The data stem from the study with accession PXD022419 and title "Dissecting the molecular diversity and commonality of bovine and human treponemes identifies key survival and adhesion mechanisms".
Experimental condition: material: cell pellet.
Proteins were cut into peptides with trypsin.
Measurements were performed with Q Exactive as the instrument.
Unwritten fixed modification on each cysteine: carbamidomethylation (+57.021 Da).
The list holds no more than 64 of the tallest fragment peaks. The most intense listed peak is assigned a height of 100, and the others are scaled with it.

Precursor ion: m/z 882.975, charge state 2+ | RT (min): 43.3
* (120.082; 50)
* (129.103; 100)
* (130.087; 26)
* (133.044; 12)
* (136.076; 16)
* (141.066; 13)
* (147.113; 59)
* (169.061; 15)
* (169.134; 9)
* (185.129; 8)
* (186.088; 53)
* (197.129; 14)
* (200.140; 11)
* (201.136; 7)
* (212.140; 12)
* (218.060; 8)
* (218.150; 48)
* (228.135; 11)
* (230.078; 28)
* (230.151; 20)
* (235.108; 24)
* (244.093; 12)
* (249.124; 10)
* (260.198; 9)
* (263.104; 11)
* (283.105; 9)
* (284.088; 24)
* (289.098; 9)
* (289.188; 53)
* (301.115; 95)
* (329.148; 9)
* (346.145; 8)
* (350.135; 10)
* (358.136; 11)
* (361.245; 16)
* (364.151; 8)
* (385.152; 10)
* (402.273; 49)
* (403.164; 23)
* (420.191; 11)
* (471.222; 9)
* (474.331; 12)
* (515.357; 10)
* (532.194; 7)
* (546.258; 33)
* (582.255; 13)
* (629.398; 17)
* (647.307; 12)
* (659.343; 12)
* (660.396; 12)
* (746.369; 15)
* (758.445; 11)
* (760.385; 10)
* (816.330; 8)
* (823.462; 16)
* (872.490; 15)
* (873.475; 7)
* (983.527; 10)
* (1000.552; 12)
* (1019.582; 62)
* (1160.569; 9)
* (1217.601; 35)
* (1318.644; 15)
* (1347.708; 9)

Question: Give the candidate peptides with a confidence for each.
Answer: TSTKNDVPVYGEITLK, high

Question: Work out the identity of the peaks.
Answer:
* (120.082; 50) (?)
* (129.103; 100) (y1-H2O)
* (130.087; 26) (y1-NH3)
* (133.044; 12) (?)
* (136.076; 16) (imm. Y)
* (141.066; 13) (?)
* (147.113; 59) (y1)
* (169.061; 15) (?)
* (169.134; 9) (?)
* (185.129; 8) (?)
* (186.088; 53) (?)
* (197.129; 14) (?)
* (200.140; 11) (?)
* (201.136; 7) (?)
* (212.140; 12) (?)
* (218.060; 8) (?)
* (218.150; 48) (?)
* (228.135; 11) (?)
* (230.078; 28) (?)
* (230.151; 20) (?)
* (235.108; 24) (?)
* (244.093; 12) (?)
* (249.124; 10) (?)
* (260.198; 9) (y2)
* (263.104; 11) (?)
* (283.105; 9) (?)
* (284.088; 24) (?)
* (289.098; 9) (?)
* (289.188; 53) (?)
* (301.115; 95) (?)
* (329.148; 9) (int(NDV))
* (346.145; 8) (?)
* (350.135; 10) (int(YGE))
* (358.136; 11) (?)
* (361.245; 16) (y3)
* (364.151; 8) (?)
* (385.152; 10) (?)
* (402.273; 49) (?)
* (403.164; 23) (?)
* (420.191; 11) (?)
* (471.222; 9) (?)
* (474.331; 12) (y4)
* (515.357; 10) (?)
* (532.194; 7) (?)
* (546.258; 33) (int(PVYGE))
* (582.255; 13) (?)
* (629.398; 17) (?)
* (647.307; 12) (b6)
* (659.343; 12) (int(PVYGEI))
* (660.396; 12) (y6)
* (746.369; 15) (b7)
* (758.445; 11) (?)
* (760.385; 10) (?)
* (816.330; 8) (?)
* (823.462; 16) (y7)
* (872.490; 15) (?)
* (873.475; 7) (?)
* (983.527; 10) (?)
* (1000.552; 12) (?)
* (1019.582; 62) (y9)
* (1160.569; 9) (?)
* (1217.601; 35) (?)
* (1318.644; 15) (?)
* (1347.708; 9) (y12)
Further peaks fit a co-eluting peptide: ANDFTGCQNENILAAK/2 at m/z 883.41, with b2 186.09, y2 218.15, y3 289.19, b3 301.12, y4 402.27, y5 515.36, y6 629.40, y7 758.45, y8 872.49, y9 1000.55, y11 1217.60, y12 1318.64